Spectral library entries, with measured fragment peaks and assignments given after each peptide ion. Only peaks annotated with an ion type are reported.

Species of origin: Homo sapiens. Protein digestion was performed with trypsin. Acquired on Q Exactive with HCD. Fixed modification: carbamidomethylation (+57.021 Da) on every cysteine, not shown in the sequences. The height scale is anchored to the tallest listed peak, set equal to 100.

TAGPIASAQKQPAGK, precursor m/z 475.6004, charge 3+
129.103 / 57 y_1-H2O
130.087 / 6 y_1-NH3
145.098 / 100 a_2
147.113 / 10 y_1
155.082 / 26 b_2-H2O
173.093 / 47 b_2
204.135 / 6 y_2
212.103 / 4 b_3-H2O
226.118 / 5 internal-AGP
230.115 / 11 b_3
257.162 / 5 y_3-H2O
268.165 / 9 internal-GPI
372.226 / 42 y_4
399.232 / 9 y_12+++
469.595 / 6 p-H2O+++
483.256 / 10 y_5-NH3
493.277 / 11 y_10++
626.854 / 54 y_13++
914.502 / 11 y_9
985.539 / 10 y_10
Confidence: high, 99%